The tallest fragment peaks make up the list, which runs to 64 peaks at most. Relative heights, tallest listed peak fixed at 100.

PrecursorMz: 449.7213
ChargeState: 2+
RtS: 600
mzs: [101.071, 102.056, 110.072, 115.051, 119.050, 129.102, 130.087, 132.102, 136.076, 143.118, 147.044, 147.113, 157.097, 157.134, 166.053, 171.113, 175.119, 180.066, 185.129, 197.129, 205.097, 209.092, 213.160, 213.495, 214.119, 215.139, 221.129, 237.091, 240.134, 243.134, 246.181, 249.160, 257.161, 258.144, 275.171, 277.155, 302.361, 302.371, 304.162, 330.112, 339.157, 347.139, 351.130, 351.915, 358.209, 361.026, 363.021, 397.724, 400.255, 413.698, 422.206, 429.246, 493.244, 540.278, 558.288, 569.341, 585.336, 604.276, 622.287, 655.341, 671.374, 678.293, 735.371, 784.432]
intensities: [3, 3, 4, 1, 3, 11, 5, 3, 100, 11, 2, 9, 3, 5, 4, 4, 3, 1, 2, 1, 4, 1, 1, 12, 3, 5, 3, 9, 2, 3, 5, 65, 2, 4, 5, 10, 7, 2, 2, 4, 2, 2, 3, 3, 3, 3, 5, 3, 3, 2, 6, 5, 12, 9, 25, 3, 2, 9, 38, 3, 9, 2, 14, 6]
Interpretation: YLEAM[+15.9949]QK [99%]
Elemental formula: C39H63N9O13S | Theoretical neutral mass: 897.4266 Da | Matched intensity: 69% | Cleavages seen: 6 of 6 | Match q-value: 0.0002 | Protein's organism: Legionella pneumophila | Order not fixed by the main ion series: none
Peak assignments: [(147.113, "y(1)"), (275.171, "y(2)"), (422.206, "y(3)"), (493.244, "y(4)"), (622.287, "y(5)"), (735.371, "y(6)"), (277.155, "b(2)"), (129.102, "y(1)-H2O"), (130.087, "y(1)-NH3"), (257.161, "y(2)-H2O"), (258.144, "y(2)-NH3"), (358.209, "y(3)-CH4SO"), (429.246, "y(4)-CH4SO"), (558.288, "y(5)-CH4SO"), (604.276, "y(5)-H2O"), (671.374, "y(6)-CH4SO"), (249.160, "a(2)"), (215.139, "int LE-CO"), (243.134, "int LE"), (347.139, "int AM[+15.9949]Q"), (101.071, "imm. Q"), (102.056, "imm. E"), (136.076, "imm. Y")]

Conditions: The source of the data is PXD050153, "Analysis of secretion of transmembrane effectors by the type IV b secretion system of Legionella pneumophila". This one is from Legionella pneumophila. Cleavage enzyme: trypsin. Mass spectrometer Q Exactive, fragmentation HCD.